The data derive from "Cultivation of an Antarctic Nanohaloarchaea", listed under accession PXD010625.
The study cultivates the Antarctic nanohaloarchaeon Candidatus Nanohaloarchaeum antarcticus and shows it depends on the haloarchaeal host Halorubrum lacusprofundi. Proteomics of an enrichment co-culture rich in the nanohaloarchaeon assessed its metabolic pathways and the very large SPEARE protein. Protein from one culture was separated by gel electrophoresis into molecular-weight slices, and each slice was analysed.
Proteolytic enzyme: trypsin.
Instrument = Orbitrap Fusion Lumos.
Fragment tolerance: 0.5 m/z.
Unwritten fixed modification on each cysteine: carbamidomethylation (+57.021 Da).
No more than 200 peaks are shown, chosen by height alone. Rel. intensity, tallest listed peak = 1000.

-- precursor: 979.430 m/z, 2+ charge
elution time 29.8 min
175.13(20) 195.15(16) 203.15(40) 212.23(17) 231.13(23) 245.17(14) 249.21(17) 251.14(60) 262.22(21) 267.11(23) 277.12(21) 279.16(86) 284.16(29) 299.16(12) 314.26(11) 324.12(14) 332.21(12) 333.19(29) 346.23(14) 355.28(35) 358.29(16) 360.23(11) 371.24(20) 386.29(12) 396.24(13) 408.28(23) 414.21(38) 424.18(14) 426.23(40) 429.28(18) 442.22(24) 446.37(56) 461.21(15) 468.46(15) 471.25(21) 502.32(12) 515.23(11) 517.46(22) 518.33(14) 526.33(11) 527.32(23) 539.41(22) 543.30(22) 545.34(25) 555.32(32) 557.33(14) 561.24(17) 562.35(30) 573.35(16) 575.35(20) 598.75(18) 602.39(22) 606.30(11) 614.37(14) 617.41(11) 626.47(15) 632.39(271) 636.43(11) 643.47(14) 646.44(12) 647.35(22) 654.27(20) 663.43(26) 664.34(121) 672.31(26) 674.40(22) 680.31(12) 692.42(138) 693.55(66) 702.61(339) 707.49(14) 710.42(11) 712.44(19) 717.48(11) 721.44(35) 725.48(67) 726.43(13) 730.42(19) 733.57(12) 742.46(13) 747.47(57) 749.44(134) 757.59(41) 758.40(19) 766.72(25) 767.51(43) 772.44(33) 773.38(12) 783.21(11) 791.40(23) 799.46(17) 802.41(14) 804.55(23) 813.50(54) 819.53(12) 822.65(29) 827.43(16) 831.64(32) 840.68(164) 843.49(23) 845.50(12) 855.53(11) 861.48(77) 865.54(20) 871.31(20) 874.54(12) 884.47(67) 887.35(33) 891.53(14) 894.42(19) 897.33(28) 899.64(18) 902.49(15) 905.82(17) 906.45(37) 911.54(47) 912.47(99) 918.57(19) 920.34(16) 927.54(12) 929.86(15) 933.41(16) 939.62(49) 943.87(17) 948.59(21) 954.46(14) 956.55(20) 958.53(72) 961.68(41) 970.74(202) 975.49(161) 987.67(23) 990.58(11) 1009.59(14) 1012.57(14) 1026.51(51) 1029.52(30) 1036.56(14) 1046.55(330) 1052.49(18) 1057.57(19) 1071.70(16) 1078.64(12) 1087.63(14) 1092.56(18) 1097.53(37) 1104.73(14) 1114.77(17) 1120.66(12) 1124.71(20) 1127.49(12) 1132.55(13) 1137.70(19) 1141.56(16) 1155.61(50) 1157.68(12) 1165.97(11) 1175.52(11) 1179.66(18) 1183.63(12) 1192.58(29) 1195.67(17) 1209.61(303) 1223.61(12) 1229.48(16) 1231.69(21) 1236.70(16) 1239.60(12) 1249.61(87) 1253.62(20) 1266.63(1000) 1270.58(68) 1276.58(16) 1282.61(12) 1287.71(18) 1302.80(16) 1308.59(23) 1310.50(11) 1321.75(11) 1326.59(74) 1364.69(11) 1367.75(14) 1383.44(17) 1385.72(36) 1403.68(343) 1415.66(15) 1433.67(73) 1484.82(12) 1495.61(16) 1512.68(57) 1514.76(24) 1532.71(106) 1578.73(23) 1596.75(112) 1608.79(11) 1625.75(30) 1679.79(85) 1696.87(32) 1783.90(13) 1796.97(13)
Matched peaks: 175.13: y_1 | 262.22: y_2 | 333.19: y_3 | 446.37: y_4 | 632.39: y_6 | 747.47: y_7 | 861.48: y_8 | 975.49: y_9 | 1046.55: y_10 | 1209.61: y_11 | 1266.63: y_12 | 1403.68: y_13 | 702.61: y_13++ | 1532.71: y_14 | 1679.79: y_15 | 840.68: y_15++ | 279.16: b_2 | 426.23: b_3 | 555.32: b_4 | 692.42: b_5 | 749.44: b_6 | 912.47: b_7 | 1097.53: b_9 | 1326.59: b_11 | 1512.68: b_13 | 1625.75: b_14 | 1696.87: b_15 | 843.49: y_8-H2O | 958.53: y_9-NH3 | 1029.52: y_10-NH3 | 1192.58: y_11-NH3 | 1249.61: y_12-NH3 | 1385.72: y_13-H2O | 1514.76: y_14-H2O | 408.28: b_3-H2O | 674.40: b_5-H2O | 1308.59: b_11-H2O | 251.14: a_2 | 527.32: a_4 | 664.34: a_5 | 721.44: a_6 | 884.47: a_7 | 970.74: prec-H2O++ | 693.55: b_5 isotope
Best candidate: FMFEHGYANNDGELASR 99%
Modified residues: none
Calculated monoisotopic mass: 1956.8425 Da
Intensity explained: 62%
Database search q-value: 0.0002
Neutral mass: 1956.845 Da
Stretches of unproven order: F1-M2, G12-E13